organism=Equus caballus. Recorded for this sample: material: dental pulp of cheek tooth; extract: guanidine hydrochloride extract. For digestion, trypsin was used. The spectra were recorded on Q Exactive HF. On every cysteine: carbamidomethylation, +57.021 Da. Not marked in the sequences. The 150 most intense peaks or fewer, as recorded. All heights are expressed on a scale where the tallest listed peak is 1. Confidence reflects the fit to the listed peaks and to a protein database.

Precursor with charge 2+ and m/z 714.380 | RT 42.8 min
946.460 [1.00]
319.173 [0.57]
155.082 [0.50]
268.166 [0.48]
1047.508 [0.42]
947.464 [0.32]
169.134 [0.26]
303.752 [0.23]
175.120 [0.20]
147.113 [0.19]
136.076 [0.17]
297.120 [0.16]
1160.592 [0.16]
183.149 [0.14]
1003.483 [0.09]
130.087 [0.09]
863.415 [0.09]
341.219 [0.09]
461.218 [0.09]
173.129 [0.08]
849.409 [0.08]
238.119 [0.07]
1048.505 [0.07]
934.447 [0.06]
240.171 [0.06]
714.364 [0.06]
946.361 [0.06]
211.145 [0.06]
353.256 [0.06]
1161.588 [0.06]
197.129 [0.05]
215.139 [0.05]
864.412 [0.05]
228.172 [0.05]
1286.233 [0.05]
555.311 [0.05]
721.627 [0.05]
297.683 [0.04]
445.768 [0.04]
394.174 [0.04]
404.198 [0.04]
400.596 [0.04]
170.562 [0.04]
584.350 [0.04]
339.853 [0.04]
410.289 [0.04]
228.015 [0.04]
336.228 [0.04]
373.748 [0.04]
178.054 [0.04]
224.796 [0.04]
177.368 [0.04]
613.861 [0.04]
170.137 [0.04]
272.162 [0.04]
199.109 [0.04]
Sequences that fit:
  GPLLTPSQSLDGSR | 99%
PTMs: none; Molecular formula: C60H102N18O22; Calculated mass: 1426.7416 Da; Explained intensity: 60%; Bonds covered: 7 of 13; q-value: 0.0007; Neutral mass: 1426.745 Da; Order taken from the database: G1-P2, S7-D11, G12-S13
Fragment assignments:
b2+: 155.082
y1+: 175.120
PL-CO internal: 183.149
LT-H2O internal: 197.129
TP internal: 199.109
PL internal: 211.145
LT internal: 215.139
a3+: 240.171
b3+: 268.166
y3+: 319.173
y8+: 849.409
y9+: 946.460
y9+ 13C: 947.464
y10+: 1047.508
y10+ 13C: 1048.505
y11+: 1160.592
y11+ 13C: 1161.588